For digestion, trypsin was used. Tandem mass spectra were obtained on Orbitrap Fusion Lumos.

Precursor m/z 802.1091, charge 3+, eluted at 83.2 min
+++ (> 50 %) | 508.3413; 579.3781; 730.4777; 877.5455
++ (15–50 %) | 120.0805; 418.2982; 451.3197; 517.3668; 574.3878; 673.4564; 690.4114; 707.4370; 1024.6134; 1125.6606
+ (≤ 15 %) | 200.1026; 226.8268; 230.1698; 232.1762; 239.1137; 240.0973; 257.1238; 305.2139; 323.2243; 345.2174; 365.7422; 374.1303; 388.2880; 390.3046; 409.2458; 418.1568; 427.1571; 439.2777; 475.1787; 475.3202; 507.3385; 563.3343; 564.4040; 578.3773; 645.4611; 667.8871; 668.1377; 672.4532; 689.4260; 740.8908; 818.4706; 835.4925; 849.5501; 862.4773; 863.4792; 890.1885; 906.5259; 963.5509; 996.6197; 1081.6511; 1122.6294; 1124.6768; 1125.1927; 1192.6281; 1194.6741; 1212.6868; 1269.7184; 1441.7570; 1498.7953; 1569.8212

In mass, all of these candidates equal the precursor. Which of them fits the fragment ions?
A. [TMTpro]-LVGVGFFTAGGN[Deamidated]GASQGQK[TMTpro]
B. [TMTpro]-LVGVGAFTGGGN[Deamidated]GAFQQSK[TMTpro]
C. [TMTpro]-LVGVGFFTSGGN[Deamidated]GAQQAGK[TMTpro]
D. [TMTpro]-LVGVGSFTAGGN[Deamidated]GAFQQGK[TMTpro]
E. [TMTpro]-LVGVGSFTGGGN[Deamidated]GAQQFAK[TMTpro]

[TMTpro]-LVGVGFFTSGGN[Deamidated]GAQQAGK[TMTpro], option C. Tally of matched b and y ions: 10 for A, 6 for B, 21 for C, 7 for D and 7 for E.

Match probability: 95%
Assigned peaks: 451.3197 is y1; 508.3413 is y2; 579.3781 is y3; 707.4370 is y4; 835.4925 is y5; 906.5259 is y6; 963.5509 is y7; 1192.6281 is y10; 418.2982 is b1; 517.3668 is b2; 574.3878 is b3; 673.4564 is b4; 730.4777 is b5; 877.5455 is b6; 1024.6134 is b7; 1125.6606 is b8; 1212.6868 is b9; 1269.7184 is b10; 1441.7570 is b12; 1498.7953 is b13; 1569.8212 is b14; 689.4260 is y4-H2O; 690.4114 is y4-NH3; 818.4706 is y5-NH3; 1194.6741 is b9-H2O; 390.3046 is a1; 645.4611 is a4; 849.5501 is a6; 996.6197 is a7; 200.1026 is int AQ; 257.1238 is int QQ; 120.0805 is F immonium; 305.2139 is cleaved tag